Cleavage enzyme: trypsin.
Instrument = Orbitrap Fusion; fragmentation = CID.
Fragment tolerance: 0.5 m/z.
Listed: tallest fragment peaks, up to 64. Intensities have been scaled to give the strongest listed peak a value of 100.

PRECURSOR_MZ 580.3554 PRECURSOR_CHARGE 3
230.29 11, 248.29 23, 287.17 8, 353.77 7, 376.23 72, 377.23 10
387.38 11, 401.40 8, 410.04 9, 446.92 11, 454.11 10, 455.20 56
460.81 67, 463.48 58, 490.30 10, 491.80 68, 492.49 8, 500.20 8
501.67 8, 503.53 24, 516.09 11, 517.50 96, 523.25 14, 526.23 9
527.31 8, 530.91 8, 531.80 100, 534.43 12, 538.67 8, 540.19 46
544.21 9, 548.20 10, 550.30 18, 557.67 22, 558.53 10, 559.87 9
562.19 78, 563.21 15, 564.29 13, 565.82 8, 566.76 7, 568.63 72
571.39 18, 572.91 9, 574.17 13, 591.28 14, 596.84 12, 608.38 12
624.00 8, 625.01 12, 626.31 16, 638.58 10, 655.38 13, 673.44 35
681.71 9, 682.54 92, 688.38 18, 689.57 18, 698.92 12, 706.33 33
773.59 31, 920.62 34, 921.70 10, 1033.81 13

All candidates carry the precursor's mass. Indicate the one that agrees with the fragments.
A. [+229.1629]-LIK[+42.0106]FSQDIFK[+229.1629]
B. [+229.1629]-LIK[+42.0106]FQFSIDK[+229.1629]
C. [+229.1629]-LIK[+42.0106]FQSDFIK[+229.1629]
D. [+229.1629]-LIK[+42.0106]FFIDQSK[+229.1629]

D, namely [+229.1629]-LIK[+42.0106]FFIDQSK[+229.1629].

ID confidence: 0.99
Explained peaks: 376.23 y1 +K[+229.1629]; 463.48 y2 +S; 591.28 y3 +Q; 706.33 y4 +D; 353.77 y4++; 557.67 y7++ +FFI; 698.92 y9++ +IK[+42.0106]; 626.31 b3 +[+229.1629]-LIK[+42.0106]; 773.59 b4 +F; 387.38 b4++; 920.62 b5 +F; 460.81 b5++; 1033.81 b6 +I; 517.50 b6++; 682.54 b9++ +DQS; 688.38 y4-H2O; 608.38 b3-H2O; 565.82 b7-H2O++; 673.44 b9-H2O++; 377.23 y1 13C; 921.70 b5 13C